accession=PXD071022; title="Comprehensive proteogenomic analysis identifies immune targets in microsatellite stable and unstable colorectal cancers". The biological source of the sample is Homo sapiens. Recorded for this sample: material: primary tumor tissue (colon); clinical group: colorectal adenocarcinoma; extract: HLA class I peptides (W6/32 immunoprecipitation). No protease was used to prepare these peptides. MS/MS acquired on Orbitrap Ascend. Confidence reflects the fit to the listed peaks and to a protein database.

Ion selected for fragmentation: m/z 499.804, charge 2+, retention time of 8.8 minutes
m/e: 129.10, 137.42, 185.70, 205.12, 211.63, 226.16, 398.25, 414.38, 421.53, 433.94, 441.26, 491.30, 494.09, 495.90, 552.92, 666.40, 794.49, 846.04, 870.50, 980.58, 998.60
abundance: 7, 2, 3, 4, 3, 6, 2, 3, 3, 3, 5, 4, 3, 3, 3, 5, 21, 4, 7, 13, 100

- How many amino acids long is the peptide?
  Number of residues: 9.

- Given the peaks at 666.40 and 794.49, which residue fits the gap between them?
  Spacing 128.09 -> lysine (K), residue mass 128.09.

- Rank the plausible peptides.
  KPKQPSKSV
Assignment confidence: almost certain, 99%

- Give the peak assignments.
  y2+ 205.12 | b2+ 226.16 | b8++ 441.26 | b6+ 666.40 | b7+ 794.49 | y8+ 870.50 | p+ 998.60

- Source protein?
  Protein bicaudal C homolog 1 (BICC1, Q9H694), residues 387 to 395.

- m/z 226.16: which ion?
  m/z 226.16 is assigned as b2+, that is, the first 2 residues (KP), charge 1+.

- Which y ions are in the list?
  y2 and y8.

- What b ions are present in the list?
  b2, b6, b7 and b8.